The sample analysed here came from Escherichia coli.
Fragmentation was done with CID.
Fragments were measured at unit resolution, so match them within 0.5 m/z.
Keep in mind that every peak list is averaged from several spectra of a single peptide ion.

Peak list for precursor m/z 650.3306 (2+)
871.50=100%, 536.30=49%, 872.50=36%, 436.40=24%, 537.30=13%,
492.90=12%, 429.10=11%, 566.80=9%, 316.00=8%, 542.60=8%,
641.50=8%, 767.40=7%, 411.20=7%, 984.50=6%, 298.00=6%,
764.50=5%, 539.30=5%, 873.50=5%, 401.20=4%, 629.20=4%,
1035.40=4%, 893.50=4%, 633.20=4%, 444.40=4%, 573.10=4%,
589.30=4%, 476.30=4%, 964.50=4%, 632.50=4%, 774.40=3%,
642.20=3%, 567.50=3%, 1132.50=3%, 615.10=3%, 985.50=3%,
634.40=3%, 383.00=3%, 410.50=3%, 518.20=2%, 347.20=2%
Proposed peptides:
1) ESVLPGGAIEGDR [0.99]
Modifications: none
Monoisotopic mass: 1298.6466 Da
Backbone bonds with an ion: 7 of 12
Source protein: Aerobic glycerol-3-phosphate dehydrogenase (glpD, P13035)
Residues the ladder does not order: E1-S2, G6-A8, G11-R13
Peak assignments: 871.50 is y9, 872.50 is y9+i, 436.40 is y9^2, 492.90 is y10^2, 429.10 is b4, 316.00 is b3, 542.60 is y11^2, 411.20 is b4-18, 984.50 is y10, 298.00 is b3-18, 401.20 is a4, 589.30 is y5, 476.30 is y4, 774.40 is y8, 642.20 is y6-18, 985.50 is y10+i, 347.20 is y3